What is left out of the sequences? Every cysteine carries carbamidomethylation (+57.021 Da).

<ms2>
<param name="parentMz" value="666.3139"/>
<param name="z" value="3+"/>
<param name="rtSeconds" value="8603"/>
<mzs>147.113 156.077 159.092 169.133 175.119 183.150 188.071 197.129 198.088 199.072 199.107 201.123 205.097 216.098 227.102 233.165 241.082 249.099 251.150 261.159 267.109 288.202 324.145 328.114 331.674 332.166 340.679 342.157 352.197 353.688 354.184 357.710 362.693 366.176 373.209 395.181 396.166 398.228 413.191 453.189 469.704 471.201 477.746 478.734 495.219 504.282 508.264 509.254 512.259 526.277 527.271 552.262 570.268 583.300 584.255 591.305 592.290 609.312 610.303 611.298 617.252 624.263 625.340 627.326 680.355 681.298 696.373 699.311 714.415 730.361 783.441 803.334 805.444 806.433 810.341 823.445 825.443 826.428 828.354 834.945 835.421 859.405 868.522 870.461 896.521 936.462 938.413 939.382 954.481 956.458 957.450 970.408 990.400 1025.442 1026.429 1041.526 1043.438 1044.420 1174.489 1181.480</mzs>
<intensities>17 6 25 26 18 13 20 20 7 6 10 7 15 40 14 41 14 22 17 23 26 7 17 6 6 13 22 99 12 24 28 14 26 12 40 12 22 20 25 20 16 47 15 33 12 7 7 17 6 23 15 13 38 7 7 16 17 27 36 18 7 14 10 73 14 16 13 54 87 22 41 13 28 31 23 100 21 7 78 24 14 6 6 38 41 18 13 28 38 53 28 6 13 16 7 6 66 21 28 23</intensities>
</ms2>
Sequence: QFHLTPVMSQEEVEHW (0.99)
Monoisotopic mass: 1995.9149 Da
Intensity explained: 57%
Protein: Glycylpeptide N-tetradecanoyltransferase 1 (NMT1, P30419)
Taxon: Homo sapiens
Residues whose order the peaks leave open: Q1-H3
What each peak is: 159.092: immonium W; 169.133: internal PV-CO; 197.129: internal PV; 198.088: internal SQ-H2O; 199.107: internal TP; 205.097: y1; 216.098: internal SQ; 249.099: internal EH-H2O; 251.150: internal HL; 267.109: internal EH; 324.145: y2-H2O; 342.157: y2; 352.197: internal HLT; 353.688: b6-H2O 2+; 354.184: b6-NH3 2+; 362.693: b6 2+; 366.176: internal VEH; 395.181: b3-H2O; 396.166: b3-NH3; 413.191: b3; 453.189: y3-H2O; 469.704: y7-H2O 2+; 471.201: y3; 477.746: b8 2+; 495.219: internal EVEH; 508.264: b4-H2O; 509.254: b4-NH3; 512.259: b9-H2O 2+; 526.277: b4; 552.262: y4-H2O; 570.268: y4; 609.312: b5-H2O; 610.303: b5-NH3; 627.326: b5; 681.298: y5-H2O; 699.311: y5; 805.444: b7-H2O; 810.341: y6-H2O; 823.445: b7; 828.354: y6; 938.413: y7-H2O; 939.382: y7-NH3; 954.481: b8; 1025.442: y8-H2O; 1026.429: y8-NH3; 1041.526: b9; 1043.438: y8; 1174.489: y9

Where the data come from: Species of origin: Homo sapiens. Sample conditions: material: peripheral blood mononuclear cell nuclear extract; treatment: none (nuclear proteome); extract: nuclear extract, FASP digest; method: label-free, SAX fractionation; fraction: SAX pH 3. The data were collected using HCD fragmentation.